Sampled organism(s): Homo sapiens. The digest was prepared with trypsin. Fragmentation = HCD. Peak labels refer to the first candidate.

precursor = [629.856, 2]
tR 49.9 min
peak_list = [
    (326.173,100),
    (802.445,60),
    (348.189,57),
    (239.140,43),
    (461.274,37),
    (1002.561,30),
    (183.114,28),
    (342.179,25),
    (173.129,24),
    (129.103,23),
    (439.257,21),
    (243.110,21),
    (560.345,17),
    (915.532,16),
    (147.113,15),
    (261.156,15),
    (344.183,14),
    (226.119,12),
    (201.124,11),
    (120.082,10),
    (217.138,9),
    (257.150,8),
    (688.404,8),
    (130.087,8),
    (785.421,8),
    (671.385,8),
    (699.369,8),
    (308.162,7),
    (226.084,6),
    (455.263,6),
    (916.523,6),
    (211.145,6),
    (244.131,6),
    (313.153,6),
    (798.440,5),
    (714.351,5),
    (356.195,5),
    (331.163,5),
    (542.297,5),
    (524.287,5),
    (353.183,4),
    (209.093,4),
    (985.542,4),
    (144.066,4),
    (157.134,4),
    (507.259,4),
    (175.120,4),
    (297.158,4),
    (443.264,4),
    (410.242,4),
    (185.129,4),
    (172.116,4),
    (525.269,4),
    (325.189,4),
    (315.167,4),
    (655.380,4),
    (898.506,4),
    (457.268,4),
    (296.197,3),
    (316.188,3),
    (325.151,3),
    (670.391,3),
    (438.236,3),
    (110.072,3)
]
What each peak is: y1 (147.113) | y2 (261.156) | y3 (348.189) | y4 (461.274) | y5 (560.345) | y6 (688.404) | y7 (802.445) | y8 (915.532) | y9 (1002.561) | b1 (144.066) | b2 (257.150) | b3 (344.183) | b4 (457.268) | b6 (699.369) | b7 (798.440) | y1-H2O (129.103) | y1-NH3 (130.087) | y2-NH3 (244.131) | y3-NH3 (331.163) | y4-H2O (443.264) | y6-H2O (670.391) | y7-NH3 (785.421) | y8-NH3 (898.506) | y9-NH3 (985.542) | b2-H2O (239.140) | b3-H2O (326.173) | b4-H2O (439.257) | a3 (316.188) | internal IS-CO (173.129) | internal IS-H2O (183.114) | internal IS (201.124) | internal NQ (243.110) | internal SIN-H2O (297.158) | internal SIN (315.167) | internal NQV (342.179) | internal INQ (356.195) | internal INQV (455.263)
Matches: {"[Acetyl]-TISINQVLSNK": 0.99}
Modified residues: acetylation on the N-terminus | Formula: C54H95N15O19 | Explained intensity: 82% | Protein match: Protein-arginine deiminase type-3 (PADI3, Q9ULW8) | Protein positions: 525-535 | Measured neutral mass: 1257.697 Da | Order taken from the database: none